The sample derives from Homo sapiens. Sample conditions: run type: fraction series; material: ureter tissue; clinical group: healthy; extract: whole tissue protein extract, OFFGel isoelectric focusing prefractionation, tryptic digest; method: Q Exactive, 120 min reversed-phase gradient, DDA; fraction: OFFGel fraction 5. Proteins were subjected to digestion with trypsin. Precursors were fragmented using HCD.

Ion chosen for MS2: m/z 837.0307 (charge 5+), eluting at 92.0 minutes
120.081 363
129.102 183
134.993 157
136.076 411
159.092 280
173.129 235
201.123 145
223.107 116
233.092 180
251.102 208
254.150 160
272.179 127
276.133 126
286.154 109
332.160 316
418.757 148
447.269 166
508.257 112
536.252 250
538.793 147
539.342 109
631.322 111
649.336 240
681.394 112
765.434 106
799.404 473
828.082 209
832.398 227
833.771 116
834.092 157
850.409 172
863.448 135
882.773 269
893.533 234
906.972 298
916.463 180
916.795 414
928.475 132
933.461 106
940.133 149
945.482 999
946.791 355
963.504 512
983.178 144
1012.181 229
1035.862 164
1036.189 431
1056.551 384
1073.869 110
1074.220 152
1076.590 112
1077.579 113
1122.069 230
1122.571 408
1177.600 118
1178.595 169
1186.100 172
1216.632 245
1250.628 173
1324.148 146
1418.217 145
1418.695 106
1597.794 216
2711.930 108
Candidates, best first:
1) YSVWIGGSILASLSTFQQMWISKPEYDEAGPSIVHRK (confidence 99%)
Calculated mass: 4180.1092 Da | Matched intensity: 78% | From protein: Actin, gamma-enteric smooth muscle (ACTG2, P63267) | Location: 338-374 | Organism: Homo sapiens | Observed mass: 4180.117 Da
Labelled peaks:
- y4, 539.342
- y7 2+, 418.757
- y8, 893.533
- y8 2+, 447.269
- y14, 1597.794
- y14 2+, 799.404
- y15 2+, 863.448
- y16 2+, 906.972
- y18 2+, 1056.551
- y19 2+, 1122.069
- y20 2+, 1186.100
- y22 3+, 882.773
- y23 3+, 916.463
- y24 3+, 945.482
- y25 3+, 983.178
- y26 3+, 1012.181
- y27 3+, 1035.862
- b2, 251.102
- b4, 536.252
- b5, 649.336
- b8, 850.409
- b9, 963.504
- b10, 1076.590
- y1-H2O, 129.102
- y10-NH3 2+, 538.793
- y20-NH3 2+, 1177.600
- b2-H2O, 233.092
- b3-H2O, 332.160
- b5-H2O, 631.322
- b8-H2O, 832.398
- b12-H2O, 1216.632
- a2, 223.107
- a4, 508.257
- int. SI-CO, 173.129
- int. SI, 201.123
- int. FQ, 276.133
- int. VW, 286.154
- imm F, 120.081
- imm Y, 136.076
- imm W, 159.092
- y23 3+ 13C, 916.795
- y27 3+ 13C, 1036.189
- y19 2+ 13C, 1122.571